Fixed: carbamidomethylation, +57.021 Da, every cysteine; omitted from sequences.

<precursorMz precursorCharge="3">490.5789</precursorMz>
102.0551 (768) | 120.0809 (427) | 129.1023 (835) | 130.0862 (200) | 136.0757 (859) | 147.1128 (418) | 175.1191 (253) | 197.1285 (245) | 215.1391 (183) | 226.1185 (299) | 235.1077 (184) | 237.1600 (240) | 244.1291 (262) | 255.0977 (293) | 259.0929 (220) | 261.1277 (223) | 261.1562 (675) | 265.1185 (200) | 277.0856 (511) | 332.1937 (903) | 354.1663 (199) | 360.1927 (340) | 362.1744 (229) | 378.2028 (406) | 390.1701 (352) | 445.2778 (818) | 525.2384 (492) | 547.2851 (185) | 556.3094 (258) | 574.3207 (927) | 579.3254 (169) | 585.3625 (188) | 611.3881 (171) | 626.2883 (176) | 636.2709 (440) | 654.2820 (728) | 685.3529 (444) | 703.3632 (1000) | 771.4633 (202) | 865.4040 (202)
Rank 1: YTIM(+15.99)ELEELANK [99%]
Modified residues: oxidation on M4
Molecular formula: C64H104N14O23S
Theoretical neutral mass: 1468.7119 Da
Mass error: +2.0 ppm
Intensity explained: 81%
Bond coverage: 10 of 11
Neutral mass: 1468.715 Da
Order not shown by the fragments: Y1-T2
Marked peaks:
ion	m/z
y(6)	703.3632
y(5)	574.3207
y(3)	332.1937
imm(Y)	136.0757
y(1)-H2O	129.1023
y(4)	445.2778
imm(E)	102.0551
b(5)	654.2820
y(2)	261.1562
int(M(+15.99)E)	277.0856
b(4)	525.2384
y(6)-H2O	685.3529
b(5)-H2O	636.2709
y(1)	147.1128
b(3)	378.2028
int(IM(+15.99)E)	390.1701
b(3)-H2O	360.1927
y(2)-NH3	244.1291
y(5)-H2O	556.3094
int(TI-H2O)	197.1285
int(TIM(+15.99))	362.1744
int(IM(+15.99))	261.1277
int(EE)	259.0929
b(2)	265.1185
y(1)-NH3	130.0862
int(TI)	215.1391
a(5)	626.2883

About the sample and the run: Sample source (organism): Borreliella burgdorferi. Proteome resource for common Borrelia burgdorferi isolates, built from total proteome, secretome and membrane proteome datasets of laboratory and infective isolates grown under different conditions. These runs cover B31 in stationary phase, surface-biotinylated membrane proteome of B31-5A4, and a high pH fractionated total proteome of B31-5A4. Sample details: run type: fraction series; strain: B31-5A4; extract: total proteome, high pH reversed-phase fractionation; fraction: fraction 14.